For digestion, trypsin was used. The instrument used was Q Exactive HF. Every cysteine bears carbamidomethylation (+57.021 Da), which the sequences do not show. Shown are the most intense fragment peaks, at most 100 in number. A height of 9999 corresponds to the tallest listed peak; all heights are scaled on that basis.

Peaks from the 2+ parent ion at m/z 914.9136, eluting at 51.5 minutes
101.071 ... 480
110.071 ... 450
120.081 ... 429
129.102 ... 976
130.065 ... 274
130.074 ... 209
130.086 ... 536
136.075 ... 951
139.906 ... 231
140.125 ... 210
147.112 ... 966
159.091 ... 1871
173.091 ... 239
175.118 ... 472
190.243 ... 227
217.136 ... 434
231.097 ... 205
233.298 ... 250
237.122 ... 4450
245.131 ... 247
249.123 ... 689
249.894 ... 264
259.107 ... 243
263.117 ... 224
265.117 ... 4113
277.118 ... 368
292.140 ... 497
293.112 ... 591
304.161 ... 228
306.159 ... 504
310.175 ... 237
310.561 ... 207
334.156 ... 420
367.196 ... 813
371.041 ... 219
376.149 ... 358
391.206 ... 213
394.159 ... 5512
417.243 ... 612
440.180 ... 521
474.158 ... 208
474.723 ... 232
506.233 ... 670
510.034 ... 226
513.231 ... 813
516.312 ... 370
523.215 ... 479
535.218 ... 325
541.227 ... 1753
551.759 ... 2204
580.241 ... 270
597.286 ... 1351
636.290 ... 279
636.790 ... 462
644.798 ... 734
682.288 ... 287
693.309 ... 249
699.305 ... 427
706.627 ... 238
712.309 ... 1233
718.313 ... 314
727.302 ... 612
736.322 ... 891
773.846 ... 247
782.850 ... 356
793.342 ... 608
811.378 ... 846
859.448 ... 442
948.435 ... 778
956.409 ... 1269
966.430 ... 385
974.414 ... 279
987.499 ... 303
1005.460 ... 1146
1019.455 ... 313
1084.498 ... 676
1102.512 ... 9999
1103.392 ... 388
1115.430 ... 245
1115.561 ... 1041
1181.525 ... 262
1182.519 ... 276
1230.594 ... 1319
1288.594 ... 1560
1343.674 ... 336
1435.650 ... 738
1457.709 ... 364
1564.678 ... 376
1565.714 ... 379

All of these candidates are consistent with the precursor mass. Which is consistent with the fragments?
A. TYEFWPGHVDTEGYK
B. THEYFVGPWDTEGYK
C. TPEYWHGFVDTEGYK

Result: A, TYEFWPGHVDTEGYK. The b and y ion matches total 19 for A, 5 for B and 6 for C.

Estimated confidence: confident, 99%
Fragment annotation: 147.11 is y1 | 310.18 is y2 | 367.20 is y3 | 597.29 is y5 | 712.31 is y6 | 811.38 is y7 | 948.44 is y8 | 474.72 is y8(2+) | 1005.46 is y9 | 1102.51 is y10 | 551.76 is y10(2+) | 1288.59 is y11 | 644.80 is y11(2+) | 1435.65 is y12 | 782.85 is y13(2+) | 265.12 is b2 | 394.16 is b3 | 541.23 is b4 | 727.30 is b5 | 129.10 is y1-H2O | 130.09 is y1-NH3 | 1084.50 is y10-H2O | 636.29 is y11-NH3(2+) | 773.85 is y13-H2O(2+) | 376.15 is b3-H2O | 523.22 is b4-H2O | 237.12 is a2 | 513.23 is a4 | 231.10 is internal TE | 249.12 is internal EF-CO | 259.11 is internal EF-H2O | 277.12 is internal EF | 292.14 is internal PGH | 293.11 is internal YE | 306.16 is internal FW-CO | 334.16 is internal FW | 391.21 is internal PGHV | 440.18 is internal YEF | 506.23 is internal PGHVD | 110.07 is H immonium | 120.08 is F immonium | 136.08 is Y immonium | 159.09 is W immonium